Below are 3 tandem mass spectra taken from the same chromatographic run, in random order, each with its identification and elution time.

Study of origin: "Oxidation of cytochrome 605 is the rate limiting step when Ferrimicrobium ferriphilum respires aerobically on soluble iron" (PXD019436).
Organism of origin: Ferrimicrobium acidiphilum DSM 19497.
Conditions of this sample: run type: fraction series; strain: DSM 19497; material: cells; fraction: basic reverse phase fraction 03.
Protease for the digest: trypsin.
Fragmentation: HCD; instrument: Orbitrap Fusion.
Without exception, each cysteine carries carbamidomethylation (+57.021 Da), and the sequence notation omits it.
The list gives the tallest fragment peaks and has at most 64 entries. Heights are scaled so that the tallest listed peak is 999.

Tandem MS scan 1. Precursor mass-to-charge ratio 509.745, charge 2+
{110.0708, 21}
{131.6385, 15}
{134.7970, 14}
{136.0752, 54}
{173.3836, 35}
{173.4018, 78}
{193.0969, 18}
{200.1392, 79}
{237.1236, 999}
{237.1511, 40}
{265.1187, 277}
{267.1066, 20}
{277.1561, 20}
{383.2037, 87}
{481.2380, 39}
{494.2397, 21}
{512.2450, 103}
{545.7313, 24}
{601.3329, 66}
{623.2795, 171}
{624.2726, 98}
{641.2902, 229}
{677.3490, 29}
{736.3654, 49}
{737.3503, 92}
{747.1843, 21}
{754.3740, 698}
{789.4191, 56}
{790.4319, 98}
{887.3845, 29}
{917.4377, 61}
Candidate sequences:
1) TYLEEHNL - confident
Peak assignments: 110.0708 is imm(H); 136.0752 is imm(Y); 237.1236 is a2; 265.1187 is b2; 267.1066 is internal EH; 277.1561 is internal YL; 383.2037 is y3; 494.2397 is y4-H2O; 512.2450 is y4; 623.2795 is y5-H2O; 641.2902 is y5; 736.3654 is y6-H2O; 737.3503 is y6-NH3; 754.3740 is y6; 887.3845 is b7; 917.4377 is y7
Retention time: 28.4 min

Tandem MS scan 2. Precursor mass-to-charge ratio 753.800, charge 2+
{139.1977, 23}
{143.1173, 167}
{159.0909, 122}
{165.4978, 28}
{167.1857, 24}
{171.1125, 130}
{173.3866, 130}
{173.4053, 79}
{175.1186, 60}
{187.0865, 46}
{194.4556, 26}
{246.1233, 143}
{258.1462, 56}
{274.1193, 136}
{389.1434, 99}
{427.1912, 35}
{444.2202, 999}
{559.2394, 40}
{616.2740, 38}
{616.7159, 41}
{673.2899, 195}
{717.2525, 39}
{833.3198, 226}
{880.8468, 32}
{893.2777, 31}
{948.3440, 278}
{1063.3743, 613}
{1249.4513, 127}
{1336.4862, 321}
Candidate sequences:
1) AVSWDDCGGN(deam)PGDR - confident
Peak assignments: 143.1173 is a2; 159.0909 is imm(W); 171.1125 is b2; 175.1186 is y1; 246.1233 is internal SW-CO; 258.1462 is b3; 274.1193 is internal SW; 389.1434 is internal SWD; 427.1912 is y4-NH3; 444.2202 is b4; 559.2394 is y5; 616.2740 is y6; 616.7159 is y11-NH3++; 673.2899 is y7; 833.3198 is y8; 948.3440 is b9; 1063.3743 is b10; 1249.4513 is y11; 1336.4862 is y12
Retention time: 26.5 min

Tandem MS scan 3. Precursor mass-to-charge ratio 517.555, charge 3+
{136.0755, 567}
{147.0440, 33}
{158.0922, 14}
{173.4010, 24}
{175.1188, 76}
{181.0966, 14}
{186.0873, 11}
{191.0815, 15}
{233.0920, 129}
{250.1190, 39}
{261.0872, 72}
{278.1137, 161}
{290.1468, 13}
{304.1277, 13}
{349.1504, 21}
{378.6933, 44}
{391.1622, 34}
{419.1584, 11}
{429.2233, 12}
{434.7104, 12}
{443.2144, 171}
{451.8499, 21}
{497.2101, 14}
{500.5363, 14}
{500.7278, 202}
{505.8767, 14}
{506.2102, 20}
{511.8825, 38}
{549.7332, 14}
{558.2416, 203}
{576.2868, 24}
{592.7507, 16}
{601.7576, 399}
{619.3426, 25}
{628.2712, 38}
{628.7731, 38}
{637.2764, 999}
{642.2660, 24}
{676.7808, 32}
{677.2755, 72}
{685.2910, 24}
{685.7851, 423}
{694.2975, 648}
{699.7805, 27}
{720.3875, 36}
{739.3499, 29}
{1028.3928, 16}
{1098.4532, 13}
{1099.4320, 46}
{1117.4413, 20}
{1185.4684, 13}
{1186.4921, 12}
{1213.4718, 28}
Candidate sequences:
1) YNASDDQ(deam)YFRDR - confident
Peak assignments: 136.0755 is imm(Y); 158.0922 is y1-NH3; 175.1188 is y1; 186.0873 is internal NA; 250.1190 is a2; 261.0872 is b2-NH3; 278.1137 is b2; 290.1468 is y2; 349.1504 is b3; 378.6933 is y5++; 419.1584 is b4-NH3; 429.2233 is y3-NH3; 443.2144 is y6++; 500.7278 is y7++; 511.8825 is precursor-NH3+++; 549.7332 is y8-NH3++; 558.2416 is y8++; 576.2868 is y4-NH3; 592.7507 is y9-H2O++; 601.7576 is y9++; 628.2712 is y10-H2O++; 628.7731 is y10-H2O++ M+1; 637.2764 is y10++; 685.2910 is y11-H2O++; 685.7851 is y11-NH3++; 694.2975 is y11++; 739.3499 is y5-NH3; 1098.4532 is y8-NH3
Retention time: 25.8 min